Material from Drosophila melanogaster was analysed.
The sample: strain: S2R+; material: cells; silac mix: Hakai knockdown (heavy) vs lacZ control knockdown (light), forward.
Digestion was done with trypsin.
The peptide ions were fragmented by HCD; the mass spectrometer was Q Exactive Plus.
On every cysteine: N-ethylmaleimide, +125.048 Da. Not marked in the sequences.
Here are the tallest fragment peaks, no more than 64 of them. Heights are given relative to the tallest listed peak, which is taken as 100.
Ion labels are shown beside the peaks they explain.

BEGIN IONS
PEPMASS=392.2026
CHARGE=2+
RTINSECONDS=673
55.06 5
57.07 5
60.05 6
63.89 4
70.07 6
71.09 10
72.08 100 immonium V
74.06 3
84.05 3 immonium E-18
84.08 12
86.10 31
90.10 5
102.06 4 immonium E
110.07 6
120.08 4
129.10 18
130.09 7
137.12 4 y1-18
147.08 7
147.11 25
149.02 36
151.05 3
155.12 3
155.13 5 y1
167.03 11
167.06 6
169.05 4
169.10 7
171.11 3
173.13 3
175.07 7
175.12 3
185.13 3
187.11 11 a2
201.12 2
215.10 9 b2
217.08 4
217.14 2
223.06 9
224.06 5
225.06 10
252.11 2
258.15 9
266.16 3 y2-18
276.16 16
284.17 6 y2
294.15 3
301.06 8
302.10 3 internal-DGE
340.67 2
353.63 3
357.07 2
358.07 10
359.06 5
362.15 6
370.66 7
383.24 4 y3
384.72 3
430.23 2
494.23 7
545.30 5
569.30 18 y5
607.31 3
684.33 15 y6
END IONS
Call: VDGEVEK(+8) [80%]